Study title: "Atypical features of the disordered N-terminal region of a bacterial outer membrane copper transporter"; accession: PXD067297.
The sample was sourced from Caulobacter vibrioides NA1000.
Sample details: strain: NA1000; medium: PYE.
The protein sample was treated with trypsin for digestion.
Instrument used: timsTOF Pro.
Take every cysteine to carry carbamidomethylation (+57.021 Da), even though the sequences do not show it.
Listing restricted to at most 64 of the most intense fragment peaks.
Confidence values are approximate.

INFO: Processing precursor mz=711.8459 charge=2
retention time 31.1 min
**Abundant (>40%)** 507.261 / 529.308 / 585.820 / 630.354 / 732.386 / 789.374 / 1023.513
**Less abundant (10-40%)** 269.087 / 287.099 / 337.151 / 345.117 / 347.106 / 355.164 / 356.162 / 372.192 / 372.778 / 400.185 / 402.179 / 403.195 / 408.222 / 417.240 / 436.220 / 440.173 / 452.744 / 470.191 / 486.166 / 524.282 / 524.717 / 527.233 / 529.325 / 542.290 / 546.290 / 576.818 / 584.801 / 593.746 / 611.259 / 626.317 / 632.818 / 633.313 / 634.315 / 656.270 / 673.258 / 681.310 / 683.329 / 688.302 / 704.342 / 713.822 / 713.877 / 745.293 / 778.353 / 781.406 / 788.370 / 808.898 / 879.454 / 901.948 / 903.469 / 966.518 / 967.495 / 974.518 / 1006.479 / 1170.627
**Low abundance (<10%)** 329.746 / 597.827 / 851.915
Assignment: GNDLGSFVSEAQAK
Posterior probability: 99%
Not ruled out: nothing close
PTMs: none; Molecular formula: C60H95N17O23; Mass error: -1.0 ppm; Share of listed intensity explained: 25%; Backbone bonds with an ion: 9 of 13; Protein: AcrB-family cation/multidrug efflux pump (CCNA_02809, A0A0H3CBK5); Residues: 863-876; Measured neutral mass: 1421.677 Da
Peaks accounted for:
- b3-H2O, 269.087
- b3, 287.099
- b4, 400.185
- y4, 417.240
- b5-NH3, 440.173
- y5, 546.290
- y12 2+, 626.317
- y6, 633.313
- y13 2+, 683.329
- y7, 732.386
- y8, 879.454
- y10-NH3, 1006.479
- y10, 1023.513